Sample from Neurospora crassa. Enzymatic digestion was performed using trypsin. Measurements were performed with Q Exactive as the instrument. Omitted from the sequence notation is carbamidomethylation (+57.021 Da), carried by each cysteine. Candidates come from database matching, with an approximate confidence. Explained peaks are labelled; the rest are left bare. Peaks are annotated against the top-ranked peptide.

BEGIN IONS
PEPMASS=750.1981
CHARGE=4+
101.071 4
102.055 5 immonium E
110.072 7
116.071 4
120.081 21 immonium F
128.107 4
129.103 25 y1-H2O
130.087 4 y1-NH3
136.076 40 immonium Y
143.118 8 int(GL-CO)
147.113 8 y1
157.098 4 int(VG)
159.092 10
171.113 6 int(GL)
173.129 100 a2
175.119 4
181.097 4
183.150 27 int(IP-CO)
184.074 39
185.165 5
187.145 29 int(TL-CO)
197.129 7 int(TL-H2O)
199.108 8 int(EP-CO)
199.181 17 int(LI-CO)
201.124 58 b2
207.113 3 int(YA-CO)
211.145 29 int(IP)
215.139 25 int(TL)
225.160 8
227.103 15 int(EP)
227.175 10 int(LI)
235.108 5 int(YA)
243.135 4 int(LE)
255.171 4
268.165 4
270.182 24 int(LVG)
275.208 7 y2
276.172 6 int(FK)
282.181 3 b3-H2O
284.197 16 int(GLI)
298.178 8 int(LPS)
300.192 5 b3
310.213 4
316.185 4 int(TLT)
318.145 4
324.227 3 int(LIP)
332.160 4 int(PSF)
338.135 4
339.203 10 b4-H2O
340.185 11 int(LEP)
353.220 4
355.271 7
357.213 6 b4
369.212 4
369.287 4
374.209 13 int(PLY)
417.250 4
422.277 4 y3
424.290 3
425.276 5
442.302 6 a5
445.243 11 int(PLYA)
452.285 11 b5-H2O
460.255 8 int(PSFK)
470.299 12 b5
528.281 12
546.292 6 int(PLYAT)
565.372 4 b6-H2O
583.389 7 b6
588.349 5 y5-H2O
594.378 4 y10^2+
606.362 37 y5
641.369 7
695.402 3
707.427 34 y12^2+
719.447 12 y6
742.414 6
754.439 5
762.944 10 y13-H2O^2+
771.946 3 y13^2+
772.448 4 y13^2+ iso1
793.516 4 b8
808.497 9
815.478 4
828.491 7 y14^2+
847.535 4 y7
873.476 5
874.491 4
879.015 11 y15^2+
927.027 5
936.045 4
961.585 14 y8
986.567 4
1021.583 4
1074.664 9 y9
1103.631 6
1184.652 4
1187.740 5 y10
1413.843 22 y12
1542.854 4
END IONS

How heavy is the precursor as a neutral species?
2996.763 Da, which is the difference m/z − 1.00728 multiplied by 4.

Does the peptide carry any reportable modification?
Nope.

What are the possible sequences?
SLVGLIPLYATLTLEPELINKLPSFKK
Confidence: 99%